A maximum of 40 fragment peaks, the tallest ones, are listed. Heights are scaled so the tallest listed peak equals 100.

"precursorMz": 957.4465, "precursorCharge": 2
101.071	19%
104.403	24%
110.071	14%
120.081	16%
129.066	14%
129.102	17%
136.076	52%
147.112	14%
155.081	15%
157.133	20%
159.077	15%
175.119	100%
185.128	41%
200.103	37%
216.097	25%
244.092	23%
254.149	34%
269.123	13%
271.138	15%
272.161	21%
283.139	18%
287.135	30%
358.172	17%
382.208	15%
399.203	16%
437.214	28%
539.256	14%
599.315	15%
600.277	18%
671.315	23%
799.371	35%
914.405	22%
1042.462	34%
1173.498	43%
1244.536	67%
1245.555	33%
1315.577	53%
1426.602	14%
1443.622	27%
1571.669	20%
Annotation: y1 +R = 175.119, y3 +FD = 437.214, y4 +Y = 600.277, y5 +A = 671.315, y6 +Q = 799.371, y7 +D = 914.405, y8 +Q = 1042.462, y9 +M = 1173.498, y10 +A = 1244.536, y11 +A = 1315.577, y12 +Q = 1443.622, b2 +LA = 185.128, b3 +S = 272.161, b7 = 599.315, y12-17 = 1426.602, b3-18 = 254.149, b5-18 = 382.208, a2 = 157.133, internal AG = 129.066, internal AS = 159.077, internal AQ = 200.103, internal SAG = 216.097, internal QD = 244.092, internal AQA = 271.138, internal ASAG = 287.135, immonium Q = 101.071, immonium F = 120.081, immonium Y = 136.076
Peptide matches:
  LASAGAQAAMQDQAYFDR | 99%
Monoisotopic mass: 1912.8738 Da | Matched intensity: 80% | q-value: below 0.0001 | Neutral mass: 1912.878 Da | Order not shown by the fragments: L1-A2, A4-A6, F16-D17

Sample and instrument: Taxon: Bordetella bronchiseptica. Sample details: material: cells; medium: Stainer-Scholte medium. Peptides were produced with trypsin as the protease. The mass spectrometer was Q Exactive.